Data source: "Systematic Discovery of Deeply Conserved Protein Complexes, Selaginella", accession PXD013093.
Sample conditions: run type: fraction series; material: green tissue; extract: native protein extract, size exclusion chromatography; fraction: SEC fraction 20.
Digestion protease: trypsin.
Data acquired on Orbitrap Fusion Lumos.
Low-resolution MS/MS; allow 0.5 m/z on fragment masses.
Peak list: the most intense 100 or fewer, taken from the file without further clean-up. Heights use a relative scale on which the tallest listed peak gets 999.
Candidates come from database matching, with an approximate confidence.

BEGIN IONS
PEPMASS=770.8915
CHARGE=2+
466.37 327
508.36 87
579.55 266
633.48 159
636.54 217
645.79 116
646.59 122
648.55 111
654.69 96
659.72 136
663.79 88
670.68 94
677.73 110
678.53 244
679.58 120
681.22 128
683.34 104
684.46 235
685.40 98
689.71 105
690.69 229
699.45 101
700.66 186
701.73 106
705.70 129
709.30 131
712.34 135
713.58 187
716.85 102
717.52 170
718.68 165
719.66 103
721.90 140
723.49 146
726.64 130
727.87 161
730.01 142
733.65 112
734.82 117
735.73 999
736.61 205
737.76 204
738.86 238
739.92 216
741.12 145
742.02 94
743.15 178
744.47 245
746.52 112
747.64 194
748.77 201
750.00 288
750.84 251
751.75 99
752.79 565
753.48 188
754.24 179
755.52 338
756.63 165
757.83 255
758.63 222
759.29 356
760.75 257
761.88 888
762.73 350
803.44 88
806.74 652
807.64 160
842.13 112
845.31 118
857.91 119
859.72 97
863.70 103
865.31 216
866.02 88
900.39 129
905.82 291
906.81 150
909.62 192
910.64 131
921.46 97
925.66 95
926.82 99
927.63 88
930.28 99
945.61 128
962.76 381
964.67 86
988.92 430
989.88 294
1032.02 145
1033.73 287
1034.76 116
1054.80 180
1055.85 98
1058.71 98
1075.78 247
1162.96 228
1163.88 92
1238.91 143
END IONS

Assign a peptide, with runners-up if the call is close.
YSQEQVQVIYGAR
Estimated confidence: 0.99
Other possibilities: n/a

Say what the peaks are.
466.37 -> y4, 508.36 -> b4, 579.55 -> y5, 636.54 -> b5, 678.53 -> y6, 679.58 -> y6 13C, 717.52 -> b6-H2O, 735.73 -> b6, 736.61 -> b6 13C, 761.88 -> p-H2O^2, 806.74 -> y7, 807.64 -> y7 13C, 863.70 -> b7, 905.82 -> y8, 906.81 -> y8 13C, 962.76 -> b8, 1033.73 -> y9, 1034.76 -> y9 13C, 1058.71 -> b9-NH3, 1075.78 -> b9, 1162.96 -> y10, 1163.88 -> y10 13C, 1238.91 -> b10